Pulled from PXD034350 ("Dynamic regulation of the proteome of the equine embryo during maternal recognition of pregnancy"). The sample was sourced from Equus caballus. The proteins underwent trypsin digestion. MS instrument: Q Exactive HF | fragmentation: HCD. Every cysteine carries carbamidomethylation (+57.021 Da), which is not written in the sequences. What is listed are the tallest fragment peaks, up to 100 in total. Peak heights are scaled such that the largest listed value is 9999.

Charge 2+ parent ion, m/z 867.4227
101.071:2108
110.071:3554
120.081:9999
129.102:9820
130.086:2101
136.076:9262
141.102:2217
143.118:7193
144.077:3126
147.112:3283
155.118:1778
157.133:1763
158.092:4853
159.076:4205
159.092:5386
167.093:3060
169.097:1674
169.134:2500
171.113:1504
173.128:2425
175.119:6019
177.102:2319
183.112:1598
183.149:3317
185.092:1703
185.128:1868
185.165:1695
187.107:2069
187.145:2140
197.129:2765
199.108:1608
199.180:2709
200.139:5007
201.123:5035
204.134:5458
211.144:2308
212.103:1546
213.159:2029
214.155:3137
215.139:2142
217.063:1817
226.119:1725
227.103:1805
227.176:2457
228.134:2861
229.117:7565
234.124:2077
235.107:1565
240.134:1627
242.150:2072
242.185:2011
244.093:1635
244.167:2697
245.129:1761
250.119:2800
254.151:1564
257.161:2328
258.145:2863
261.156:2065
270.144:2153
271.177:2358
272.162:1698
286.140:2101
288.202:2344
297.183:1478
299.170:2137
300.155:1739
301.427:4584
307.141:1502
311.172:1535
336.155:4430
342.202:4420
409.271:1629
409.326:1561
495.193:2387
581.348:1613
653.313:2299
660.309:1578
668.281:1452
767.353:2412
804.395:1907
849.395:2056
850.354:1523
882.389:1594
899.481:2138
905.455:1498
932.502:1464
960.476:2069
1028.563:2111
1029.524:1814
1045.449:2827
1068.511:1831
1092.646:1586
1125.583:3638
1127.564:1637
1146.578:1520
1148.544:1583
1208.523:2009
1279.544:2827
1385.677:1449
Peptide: DLLIAYYDVDYEKN
Confidence in the match: 0.90
Modified residues: none | Chemical formula: C80H116N16O27 | Precursor error: +6.5 ppm | Bond coverage: 9 of 13 | Neutral mass: 1732.831 Da
Ion assignments: 136.076 = Imm-Y, 229.117 = b2, 201.123 = a2, 342.202 = b3, 1045.449 = y8, 1279.544 = y10, 767.353 = y6, 261.156 = y2, 1208.523 = y9, 882.389 = y7, 668.281 = y5